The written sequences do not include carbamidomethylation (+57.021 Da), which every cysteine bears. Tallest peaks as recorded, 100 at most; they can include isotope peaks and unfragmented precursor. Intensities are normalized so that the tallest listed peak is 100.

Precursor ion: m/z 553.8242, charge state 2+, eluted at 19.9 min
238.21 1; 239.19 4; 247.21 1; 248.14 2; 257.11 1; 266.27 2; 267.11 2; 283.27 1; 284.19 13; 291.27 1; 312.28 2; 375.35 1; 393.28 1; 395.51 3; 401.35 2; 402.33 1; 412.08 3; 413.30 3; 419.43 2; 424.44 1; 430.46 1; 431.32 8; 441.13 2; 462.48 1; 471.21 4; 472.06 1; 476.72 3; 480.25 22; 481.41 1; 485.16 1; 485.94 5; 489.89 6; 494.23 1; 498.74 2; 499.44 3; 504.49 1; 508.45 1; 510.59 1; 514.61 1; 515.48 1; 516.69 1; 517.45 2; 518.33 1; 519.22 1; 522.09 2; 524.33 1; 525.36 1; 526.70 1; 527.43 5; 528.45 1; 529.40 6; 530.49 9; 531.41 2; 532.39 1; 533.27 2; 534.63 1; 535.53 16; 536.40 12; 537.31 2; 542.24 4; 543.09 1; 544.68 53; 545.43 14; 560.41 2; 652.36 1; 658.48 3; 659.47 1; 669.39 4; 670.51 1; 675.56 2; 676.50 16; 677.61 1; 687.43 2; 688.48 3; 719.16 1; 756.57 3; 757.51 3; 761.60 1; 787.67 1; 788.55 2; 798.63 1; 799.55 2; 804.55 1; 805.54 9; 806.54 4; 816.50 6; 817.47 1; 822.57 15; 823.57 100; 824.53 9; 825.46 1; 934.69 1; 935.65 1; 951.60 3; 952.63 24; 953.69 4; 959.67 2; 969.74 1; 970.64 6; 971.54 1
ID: FK[Label:13C(6)15N(2)]FEQQK[Label:13C(6)15N(2)]K[Label:13C(6)15N(2)]
Reliability: firm
Molecular formula: C33[13C]18H79N7[15N]6O13
Calculated monoisotopic mass: 1105.6346 Da
Matched intensity: 59%
Bonds covered: 6 of 7
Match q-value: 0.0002
From protein: Translation initiation factor IF-3 (infC, A6QHL4)
Protein's organism: Staphylococcus aureus
Neutral mass: 1105.634 Da
Order taken from the database: E4-Q5
Peak labels:
- 676.50: y5
- 823.57: y6
- 480.25: y7++
- 284.19: b2
- 431.32: b3
- 688.48: b5
- 816.50: b6
- 952.63: b7
- 529.40: y4-H2O
- 530.49: y4-NH3
- 658.48: y5-H2O
- 805.54: y6-H2O
- 413.30: b3-H2O
- 799.55: b6-NH3
- 544.68: prec-H2O++
- 531.41: y4-NH3 iso1
- 677.61: y5 iso1
- 817.47: b6 iso1
- 824.53: y6 iso1
- 953.69: b7 iso1

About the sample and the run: The material is from Staphylococcus aureus subsp. aureus str. Newman. Peptides were generated by digestion with trypsin. The method of fragmentation was CID. Fragments were measured at unit resolution, so match them within 0.5 m/z.